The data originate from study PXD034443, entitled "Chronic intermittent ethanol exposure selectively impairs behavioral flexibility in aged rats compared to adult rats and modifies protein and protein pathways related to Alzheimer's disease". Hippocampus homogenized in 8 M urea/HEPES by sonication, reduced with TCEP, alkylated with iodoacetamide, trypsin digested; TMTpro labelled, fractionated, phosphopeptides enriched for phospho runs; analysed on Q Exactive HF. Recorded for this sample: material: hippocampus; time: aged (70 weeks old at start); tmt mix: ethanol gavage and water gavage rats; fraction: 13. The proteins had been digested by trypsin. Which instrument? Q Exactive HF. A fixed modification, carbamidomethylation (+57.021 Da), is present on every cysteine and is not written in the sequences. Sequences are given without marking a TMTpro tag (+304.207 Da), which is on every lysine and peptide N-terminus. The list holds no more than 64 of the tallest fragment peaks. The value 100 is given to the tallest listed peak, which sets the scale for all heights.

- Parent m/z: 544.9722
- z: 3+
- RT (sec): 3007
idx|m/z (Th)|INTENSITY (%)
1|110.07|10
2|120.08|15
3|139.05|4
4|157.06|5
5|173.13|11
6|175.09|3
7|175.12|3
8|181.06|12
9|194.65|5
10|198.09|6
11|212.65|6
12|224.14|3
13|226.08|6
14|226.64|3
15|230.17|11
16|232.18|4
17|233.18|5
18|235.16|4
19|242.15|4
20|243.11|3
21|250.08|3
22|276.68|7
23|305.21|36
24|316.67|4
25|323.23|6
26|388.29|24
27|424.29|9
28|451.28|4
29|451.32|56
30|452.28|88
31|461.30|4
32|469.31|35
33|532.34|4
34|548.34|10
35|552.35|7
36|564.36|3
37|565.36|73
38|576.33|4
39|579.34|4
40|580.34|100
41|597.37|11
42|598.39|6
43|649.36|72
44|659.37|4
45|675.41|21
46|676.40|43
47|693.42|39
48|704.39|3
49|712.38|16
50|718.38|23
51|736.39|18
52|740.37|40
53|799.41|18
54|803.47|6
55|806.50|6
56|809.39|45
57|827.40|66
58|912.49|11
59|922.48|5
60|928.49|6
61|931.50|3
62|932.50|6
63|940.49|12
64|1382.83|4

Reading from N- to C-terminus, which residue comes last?
Residue: lysine (K).

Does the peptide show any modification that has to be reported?
No, there is none to report.

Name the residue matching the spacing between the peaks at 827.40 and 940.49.
Subtraction gives 113.09, which matches the residue mass of leucine or isoleucine (L/I) (113.08).

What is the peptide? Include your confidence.
- FQCSLQNK (very strong, 99%)

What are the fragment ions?
120.08  immonium F
242.15  int. LQ
243.11  int. QN
305.21  cleaved tag
424.29  a_1
451.32  y_1
452.28  b_1
548.34  y_2-NH3
552.35  a_2
565.36  y_2
580.34  b_2
675.41  y_3-H2O
676.40  y_3-NH3
693.42  y_3
712.38  a_3
740.37  b_3
799.41  a_4
806.50  y_4
809.39  b_4-H2O
827.40  b_4
912.49  a_5
922.48  b_5-H2O
940.49  b_5

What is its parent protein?
Metabotropic glutamate receptor 3 (Grm3, P31422), residues 359 to 366.